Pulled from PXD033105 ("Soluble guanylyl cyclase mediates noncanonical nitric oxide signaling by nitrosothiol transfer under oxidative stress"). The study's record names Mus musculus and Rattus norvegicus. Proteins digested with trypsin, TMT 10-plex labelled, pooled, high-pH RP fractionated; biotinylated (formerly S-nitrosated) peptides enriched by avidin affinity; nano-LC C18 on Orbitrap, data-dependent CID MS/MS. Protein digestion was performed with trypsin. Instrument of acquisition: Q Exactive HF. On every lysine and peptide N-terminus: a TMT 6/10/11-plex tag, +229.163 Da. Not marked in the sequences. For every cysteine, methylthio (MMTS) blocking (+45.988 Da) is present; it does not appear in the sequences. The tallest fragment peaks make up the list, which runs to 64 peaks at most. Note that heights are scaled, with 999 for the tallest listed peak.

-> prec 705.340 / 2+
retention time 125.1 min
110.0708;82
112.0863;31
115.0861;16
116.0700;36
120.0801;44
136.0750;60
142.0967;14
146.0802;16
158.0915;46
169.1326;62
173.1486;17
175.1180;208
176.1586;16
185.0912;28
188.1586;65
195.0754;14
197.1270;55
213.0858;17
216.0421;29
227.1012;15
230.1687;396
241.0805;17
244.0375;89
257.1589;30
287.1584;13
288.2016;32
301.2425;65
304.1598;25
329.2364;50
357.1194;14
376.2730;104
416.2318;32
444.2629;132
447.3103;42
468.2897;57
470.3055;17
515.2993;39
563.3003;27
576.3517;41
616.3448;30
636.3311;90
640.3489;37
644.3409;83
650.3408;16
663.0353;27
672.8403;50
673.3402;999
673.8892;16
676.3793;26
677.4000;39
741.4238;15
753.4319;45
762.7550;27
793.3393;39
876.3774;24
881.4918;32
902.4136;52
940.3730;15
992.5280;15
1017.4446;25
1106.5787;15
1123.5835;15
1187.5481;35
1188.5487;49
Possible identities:
1. VDAECM[+15.9949]PVVR [99%]
Molecular formula: C55[13C]4H101N14[15N]O18S3; Backbone bonds with an ion: 7 of 9
Fragment assignments: 175.1180 y1 | 470.3055 y4 | 329.2364 b1 | 444.2629 b2 | 515.2993 b3 | 644.3409 b4 | 793.3393 b5 | 940.3730 b6 | 158.0915 y1-NH3 | 257.1589 y2-NH3 | 902.4136 y8-CH4SO | 1017.4446 y9-CH4SO | 876.3774 b6-CH4SO | 301.2425 a1 | 616.3448 a4 | 673.3402 precursor-CH4SO++ | 112.0863 imm. R-NH3 | 230.1687 tag ion